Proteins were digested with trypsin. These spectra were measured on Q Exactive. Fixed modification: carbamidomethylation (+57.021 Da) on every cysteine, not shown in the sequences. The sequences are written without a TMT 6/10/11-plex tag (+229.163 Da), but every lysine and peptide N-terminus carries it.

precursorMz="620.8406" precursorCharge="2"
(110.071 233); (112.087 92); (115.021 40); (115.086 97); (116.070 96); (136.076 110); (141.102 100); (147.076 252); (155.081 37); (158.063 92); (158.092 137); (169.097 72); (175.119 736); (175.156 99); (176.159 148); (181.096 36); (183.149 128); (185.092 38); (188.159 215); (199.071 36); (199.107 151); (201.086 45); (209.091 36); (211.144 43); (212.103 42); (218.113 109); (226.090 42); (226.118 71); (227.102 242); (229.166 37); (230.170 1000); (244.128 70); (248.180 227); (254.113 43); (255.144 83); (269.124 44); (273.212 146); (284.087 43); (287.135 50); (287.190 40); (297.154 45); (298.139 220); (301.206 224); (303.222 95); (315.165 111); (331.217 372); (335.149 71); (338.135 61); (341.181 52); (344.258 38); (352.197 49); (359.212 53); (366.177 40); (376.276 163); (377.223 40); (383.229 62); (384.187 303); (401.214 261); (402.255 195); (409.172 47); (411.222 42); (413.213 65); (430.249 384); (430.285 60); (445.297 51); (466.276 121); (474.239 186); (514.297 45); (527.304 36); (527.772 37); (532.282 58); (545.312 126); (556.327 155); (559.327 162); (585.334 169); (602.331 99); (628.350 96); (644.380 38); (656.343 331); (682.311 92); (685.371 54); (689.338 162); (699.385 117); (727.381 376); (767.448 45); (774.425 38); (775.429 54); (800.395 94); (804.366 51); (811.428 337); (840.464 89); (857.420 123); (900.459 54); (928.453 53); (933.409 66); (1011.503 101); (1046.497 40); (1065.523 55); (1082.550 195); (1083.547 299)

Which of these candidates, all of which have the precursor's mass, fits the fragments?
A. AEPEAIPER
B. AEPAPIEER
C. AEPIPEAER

Candidate A. Looking at matched b and y ions, we get 11 for A, 5 for B and 5 for C.

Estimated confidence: confident, 99%
Fragment assignments: 230.170: whole tag, 175.119: y1, 430.249: b2, 727.381: b5, 811.428: y7, 656.343: b4, 384.187: y3-NH3, 401.214: y3, 301.206: b1, 298.139: int PEA, 402.255: a2, 585.334: y5, 273.212: a1, 158.092: y1-NH3, 699.385: a5, 628.350: a4, 112.087: imm R-NH3, 840.464: b6, 287.135: y2-NH3, 514.297: y4, 411.222: int PEAI, 527.304: b3